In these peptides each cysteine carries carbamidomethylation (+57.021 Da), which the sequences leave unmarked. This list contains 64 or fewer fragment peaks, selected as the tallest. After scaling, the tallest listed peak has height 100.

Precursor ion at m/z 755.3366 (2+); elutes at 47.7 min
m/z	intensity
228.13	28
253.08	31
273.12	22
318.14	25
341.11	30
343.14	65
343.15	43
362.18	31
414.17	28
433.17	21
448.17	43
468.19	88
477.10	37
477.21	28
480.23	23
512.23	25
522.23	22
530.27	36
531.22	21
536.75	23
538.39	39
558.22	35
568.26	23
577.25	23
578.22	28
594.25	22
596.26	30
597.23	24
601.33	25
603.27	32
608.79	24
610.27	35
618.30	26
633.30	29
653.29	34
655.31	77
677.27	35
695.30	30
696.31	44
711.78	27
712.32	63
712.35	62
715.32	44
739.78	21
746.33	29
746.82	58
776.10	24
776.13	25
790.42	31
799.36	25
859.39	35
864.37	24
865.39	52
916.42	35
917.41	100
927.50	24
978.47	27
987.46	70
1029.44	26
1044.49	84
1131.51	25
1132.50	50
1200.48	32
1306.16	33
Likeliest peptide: GFSSSGAGFGSGSNYK, 0.99
PTMs: none | Formula: C65H92N18O24 | Error: +3.6 ppm | Matched intensity: 29% | Backbone bonds with an ion: 10 of 15 | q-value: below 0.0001 | Source protein: Eukaryotic translation initiation factor 4 gamma (tif471, Q10475) | Residues: 909-924 | Observed mass: 1508.659 Da
Fragment matches: y(11) at 1044.49, y(6) at 655.31, y(10) at 987.46, y(7) at 712.32, parent-NH3++ at 746.82, b(5)-H2O at 448.17, y(9) at 916.42, y(8) at 859.39, y(14)++ at 653.29, b(14) at 1200.48, y(7)-NH3 at 695.30, parent-H2O++ at 746.33, y(12) at 1131.51, y(5) at 568.26, SGAG internal at 273.12, b(7) at 594.25

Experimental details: Biological source: Schizosaccharomyces pombe 927. The sample: material: mitochondria; extract: anti-cMyc immunoprecipitate. Protein cleavage by trypsin. MS instrument: timsTOF Pro.